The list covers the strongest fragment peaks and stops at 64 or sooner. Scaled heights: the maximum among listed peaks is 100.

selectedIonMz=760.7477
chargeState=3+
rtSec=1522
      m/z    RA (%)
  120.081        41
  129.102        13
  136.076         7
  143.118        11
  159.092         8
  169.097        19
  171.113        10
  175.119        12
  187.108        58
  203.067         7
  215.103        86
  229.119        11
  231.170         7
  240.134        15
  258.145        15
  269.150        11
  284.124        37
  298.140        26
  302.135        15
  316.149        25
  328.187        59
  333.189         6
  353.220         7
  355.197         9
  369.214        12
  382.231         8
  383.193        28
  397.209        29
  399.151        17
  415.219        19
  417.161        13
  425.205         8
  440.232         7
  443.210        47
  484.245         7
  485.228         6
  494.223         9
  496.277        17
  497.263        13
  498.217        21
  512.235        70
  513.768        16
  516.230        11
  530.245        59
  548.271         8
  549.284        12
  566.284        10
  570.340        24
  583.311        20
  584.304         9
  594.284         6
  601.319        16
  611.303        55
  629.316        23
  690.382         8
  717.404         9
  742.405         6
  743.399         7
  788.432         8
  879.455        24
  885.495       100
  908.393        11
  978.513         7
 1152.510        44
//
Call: IPGGTPSTPAFAANLPAFPANLR (prob. 90%)
Modified residues: none; Mass error: +6.6 ppm; Bond coverage: 7 of 22; Order not shown by the fragments: I1-G4, T5-A10, F11-L15, P19-L22
Annotated peaks: 175.119: y1, 570.340: y5, 717.404: y6, 788.432: y7, 885.495: y8, 978.513: y19 2+, 879.455: b10, 120.081: Imm-F

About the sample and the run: Peptides were generated by digestion with trypsin. Recorded with HCD fragmentation (instrument: Q Exactive HF).